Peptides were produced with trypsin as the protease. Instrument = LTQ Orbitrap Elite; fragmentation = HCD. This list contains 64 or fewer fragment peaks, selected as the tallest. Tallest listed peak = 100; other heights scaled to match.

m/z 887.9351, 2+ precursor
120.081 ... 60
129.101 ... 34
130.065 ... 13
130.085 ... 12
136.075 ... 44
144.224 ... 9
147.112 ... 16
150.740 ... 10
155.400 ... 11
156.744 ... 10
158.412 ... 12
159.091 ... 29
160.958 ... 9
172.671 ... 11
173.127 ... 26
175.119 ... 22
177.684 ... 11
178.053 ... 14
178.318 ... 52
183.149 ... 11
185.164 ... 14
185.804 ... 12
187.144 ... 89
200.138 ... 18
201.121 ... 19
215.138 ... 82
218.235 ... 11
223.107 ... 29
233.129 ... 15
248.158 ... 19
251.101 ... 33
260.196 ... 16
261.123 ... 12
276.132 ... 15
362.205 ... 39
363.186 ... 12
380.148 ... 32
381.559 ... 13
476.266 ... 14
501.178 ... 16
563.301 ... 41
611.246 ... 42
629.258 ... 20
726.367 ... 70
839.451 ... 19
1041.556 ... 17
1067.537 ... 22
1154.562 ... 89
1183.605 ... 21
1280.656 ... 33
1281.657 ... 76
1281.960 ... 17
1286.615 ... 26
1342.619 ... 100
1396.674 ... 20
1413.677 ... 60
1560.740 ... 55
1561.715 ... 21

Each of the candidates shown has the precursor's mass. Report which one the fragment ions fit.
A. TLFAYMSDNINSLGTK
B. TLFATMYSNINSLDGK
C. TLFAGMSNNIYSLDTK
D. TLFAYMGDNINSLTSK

Option C. b and y ion matches: 7 for A, 6 for B, 14 for C and 6 for D.

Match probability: 99%
Peak labels: immonium F 120.081 | y1-H2O 129.101 | y1-NH3 130.085 | immonium Y 136.075 | y1 147.112 | int SL-CO 173.127 | a2 187.144 | int SL 201.121 | b2 215.138 | int YS-CO 223.107 | y2 248.158 | int YS 251.101 | int FAG 276.132 | b3 362.205 | y3 363.186 | y4 476.266 | y5 563.301 | y6 726.367 | y7 839.451 | y9 1067.537 | y10 1154.562 | y12 1342.619 | y13 1413.677 | y14 1560.740